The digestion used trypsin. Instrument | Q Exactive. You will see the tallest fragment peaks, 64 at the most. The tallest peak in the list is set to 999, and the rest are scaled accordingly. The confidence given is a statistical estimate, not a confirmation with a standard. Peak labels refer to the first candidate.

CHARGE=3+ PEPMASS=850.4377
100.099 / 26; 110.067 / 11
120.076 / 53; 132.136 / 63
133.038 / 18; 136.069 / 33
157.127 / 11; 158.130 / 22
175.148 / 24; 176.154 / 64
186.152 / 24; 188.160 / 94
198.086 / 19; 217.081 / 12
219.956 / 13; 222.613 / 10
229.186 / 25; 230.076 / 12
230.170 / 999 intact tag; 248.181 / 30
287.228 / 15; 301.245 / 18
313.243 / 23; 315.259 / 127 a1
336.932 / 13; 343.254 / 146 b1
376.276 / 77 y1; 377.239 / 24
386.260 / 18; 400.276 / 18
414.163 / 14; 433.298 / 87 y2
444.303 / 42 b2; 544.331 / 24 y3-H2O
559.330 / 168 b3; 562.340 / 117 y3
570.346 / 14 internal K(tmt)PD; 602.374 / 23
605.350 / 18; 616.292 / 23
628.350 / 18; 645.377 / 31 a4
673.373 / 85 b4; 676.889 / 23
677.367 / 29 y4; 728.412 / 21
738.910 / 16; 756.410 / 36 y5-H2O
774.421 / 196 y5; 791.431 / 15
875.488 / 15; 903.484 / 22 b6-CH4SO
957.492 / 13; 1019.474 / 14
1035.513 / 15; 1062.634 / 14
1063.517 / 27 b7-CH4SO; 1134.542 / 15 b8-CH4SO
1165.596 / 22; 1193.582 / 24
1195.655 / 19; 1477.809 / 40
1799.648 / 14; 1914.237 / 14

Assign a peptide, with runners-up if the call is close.
(tmt)-ITDNM(ox)FC(cam)AGYK(tmt)PDEGK(tmt) - near certain, 99%